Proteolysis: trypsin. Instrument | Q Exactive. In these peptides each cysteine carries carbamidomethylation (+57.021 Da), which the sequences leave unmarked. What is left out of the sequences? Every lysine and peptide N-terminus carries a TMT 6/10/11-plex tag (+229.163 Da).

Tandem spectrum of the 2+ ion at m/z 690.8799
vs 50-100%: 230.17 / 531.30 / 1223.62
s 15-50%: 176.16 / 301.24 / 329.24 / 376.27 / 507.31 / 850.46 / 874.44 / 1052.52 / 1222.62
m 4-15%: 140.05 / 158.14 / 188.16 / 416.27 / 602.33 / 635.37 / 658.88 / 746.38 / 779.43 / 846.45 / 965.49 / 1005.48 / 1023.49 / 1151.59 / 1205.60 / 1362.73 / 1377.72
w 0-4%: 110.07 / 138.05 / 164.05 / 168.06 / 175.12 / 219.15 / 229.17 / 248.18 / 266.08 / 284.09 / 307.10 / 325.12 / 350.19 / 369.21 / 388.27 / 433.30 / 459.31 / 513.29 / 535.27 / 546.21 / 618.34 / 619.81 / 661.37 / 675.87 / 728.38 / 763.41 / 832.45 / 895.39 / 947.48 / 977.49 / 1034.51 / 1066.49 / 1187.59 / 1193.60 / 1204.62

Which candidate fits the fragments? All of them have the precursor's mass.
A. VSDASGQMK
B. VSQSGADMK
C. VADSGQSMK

It's A: VSDASGQMK. For the b and y ions, the match counts are 14 for A, 8 for B and 8 for C.

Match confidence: 0.99
Ions assigned:
cleaved tag: 230.17
a1: 301.24
b1: 329.24
y1: 376.27
a2: 388.27
b2: 416.27
y2: 507.31
b3-H2O: 513.29
b3: 531.30
b4: 602.33
y3-NH3: 618.34
y3: 635.37
b6-H2O: 728.38
b6: 746.38
y5: 779.43
y6-H2O: 832.45
a7: 846.45
y6: 850.46
b7: 874.44
y7-H2O: 947.48
y7: 965.49
a8: 977.49
b8: 1005.48
y8-H2O: 1034.51
y8: 1052.52